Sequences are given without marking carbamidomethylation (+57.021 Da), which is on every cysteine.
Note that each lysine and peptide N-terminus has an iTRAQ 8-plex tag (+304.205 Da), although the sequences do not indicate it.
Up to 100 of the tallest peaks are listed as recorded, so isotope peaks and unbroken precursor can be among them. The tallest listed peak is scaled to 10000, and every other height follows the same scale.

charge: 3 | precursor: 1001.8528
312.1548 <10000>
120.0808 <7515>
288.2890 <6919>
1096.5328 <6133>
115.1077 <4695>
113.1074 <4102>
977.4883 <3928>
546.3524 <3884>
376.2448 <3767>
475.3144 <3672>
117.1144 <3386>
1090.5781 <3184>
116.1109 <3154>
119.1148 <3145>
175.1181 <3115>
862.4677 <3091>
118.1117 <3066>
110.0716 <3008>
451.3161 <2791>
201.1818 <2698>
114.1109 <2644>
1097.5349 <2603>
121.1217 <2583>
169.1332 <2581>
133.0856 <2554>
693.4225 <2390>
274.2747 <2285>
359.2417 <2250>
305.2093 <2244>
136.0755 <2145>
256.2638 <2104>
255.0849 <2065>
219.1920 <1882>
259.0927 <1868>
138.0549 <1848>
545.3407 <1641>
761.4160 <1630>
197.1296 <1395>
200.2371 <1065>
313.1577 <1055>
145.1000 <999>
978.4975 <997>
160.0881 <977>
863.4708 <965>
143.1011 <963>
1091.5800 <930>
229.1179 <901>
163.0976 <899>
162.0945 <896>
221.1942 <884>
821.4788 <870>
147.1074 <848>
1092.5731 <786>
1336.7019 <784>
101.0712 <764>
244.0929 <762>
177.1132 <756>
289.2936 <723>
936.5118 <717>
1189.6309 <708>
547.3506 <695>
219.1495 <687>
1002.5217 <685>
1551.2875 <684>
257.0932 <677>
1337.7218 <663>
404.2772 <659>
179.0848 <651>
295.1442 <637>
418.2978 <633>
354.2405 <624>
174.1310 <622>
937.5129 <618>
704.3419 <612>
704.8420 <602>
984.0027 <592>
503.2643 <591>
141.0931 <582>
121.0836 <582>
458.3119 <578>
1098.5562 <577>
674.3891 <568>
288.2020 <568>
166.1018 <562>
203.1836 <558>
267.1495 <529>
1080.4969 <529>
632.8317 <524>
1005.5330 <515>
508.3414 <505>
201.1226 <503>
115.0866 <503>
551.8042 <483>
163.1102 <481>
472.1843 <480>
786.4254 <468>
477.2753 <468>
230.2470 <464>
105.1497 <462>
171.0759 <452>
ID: AVAFQDCPVDLFFVLDTSESVALR, probability 0.99
Mods: only the fixed ones | Chemical formula: C129[13C]7H211N32[15N]O41S | Matched intensity: 55% | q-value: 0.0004 | Protein: Collagen alpha-1(VI) chain (COL6A1, P12109) | Position in protein: 28-51 | Measured neutral mass: 3002.537 Da
Interpreted peaks: {"101.0712": "Imm-Q", "113.1074": "reporter ion", "114.1109": "reporter ion", "115.1077": "reporter ion", "116.1109": "reporter ion", "117.1144": "reporter ion", "118.1117": "reporter ion", "119.1148": "reporter ion", "121.1217": "reporter ion", "175.1181": "y1", "288.2020": "y2", "305.2093": "whole tag", "312.1548": "internal PVD", "313.1577": "internal PVD 13C", "359.2417": "y3", "376.2448": "b1", "458.3119": "y4", "472.1843": "internal DCPV", "475.3144": "b2", "545.3407": "y5", "546.3524": "b3", "547.3506": "b3 13C", "674.3891": "y6", "693.4225": "b4", "761.4160": "y7", "821.4788": "b5", "862.4677": "y8", "863.4708": "y8 13C", "936.5118": "b6", "937.5129": "b6 13C", "977.4883": "y9", "978.4975": "y9 13C", "1090.5781": "y10", "1091.5800": "y10 13C", "1096.5328": "b7", "1097.5349": "b7 13C", "1189.6309": "y11", "1336.7019": "y12"}

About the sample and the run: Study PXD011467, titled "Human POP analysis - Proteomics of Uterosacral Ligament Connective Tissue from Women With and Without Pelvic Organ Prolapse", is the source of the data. Sample species: Homo sapiens. Sample details: material: uterosacral ligament connective tissue. The sample was digested using trypsin. The experiment used Q Exactive as its mass spectrometer.